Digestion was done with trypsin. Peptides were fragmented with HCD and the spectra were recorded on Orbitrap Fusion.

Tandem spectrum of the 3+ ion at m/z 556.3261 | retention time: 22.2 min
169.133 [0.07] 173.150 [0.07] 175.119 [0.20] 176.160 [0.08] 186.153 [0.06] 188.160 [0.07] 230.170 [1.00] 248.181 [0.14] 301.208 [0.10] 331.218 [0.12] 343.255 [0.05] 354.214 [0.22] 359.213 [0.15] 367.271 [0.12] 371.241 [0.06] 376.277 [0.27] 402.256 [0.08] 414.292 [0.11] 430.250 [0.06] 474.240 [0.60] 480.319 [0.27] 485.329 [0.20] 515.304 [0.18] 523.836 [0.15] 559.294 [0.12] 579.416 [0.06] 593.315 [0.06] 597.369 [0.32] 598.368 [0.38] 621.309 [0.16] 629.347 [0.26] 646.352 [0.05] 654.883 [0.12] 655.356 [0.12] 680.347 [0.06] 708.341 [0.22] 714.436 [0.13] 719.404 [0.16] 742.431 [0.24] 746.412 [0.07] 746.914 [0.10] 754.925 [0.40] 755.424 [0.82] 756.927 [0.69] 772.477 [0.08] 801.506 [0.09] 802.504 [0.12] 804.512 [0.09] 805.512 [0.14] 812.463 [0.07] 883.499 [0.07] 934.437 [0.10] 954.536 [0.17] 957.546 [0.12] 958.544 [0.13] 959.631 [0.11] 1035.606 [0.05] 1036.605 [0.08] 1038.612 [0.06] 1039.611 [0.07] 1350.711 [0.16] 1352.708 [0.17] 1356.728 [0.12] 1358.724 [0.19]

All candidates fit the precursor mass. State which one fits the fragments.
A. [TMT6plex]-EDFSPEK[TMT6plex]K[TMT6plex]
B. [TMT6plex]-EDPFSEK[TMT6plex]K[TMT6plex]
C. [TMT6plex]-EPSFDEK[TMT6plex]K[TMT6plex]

A. Matches among the b and y ions: 13 for A, 8 for B and 6 for C.

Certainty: 99%
Assignments: {"cleaved tag": 230.170, "a1": 331.218, "b1": 359.213, "y2²⁺": 367.271, "y1": 376.277, "b2": 474.240, "y4²⁺": 480.319, "y5²⁺": 523.836, "a3": 593.315, "y6²⁺": 597.369, "b3": 621.309, "b7²⁺": 646.352, "y7²⁺": 654.883, "a4": 680.347, "b4": 708.341, "b6": 934.437, "y4": 959.631}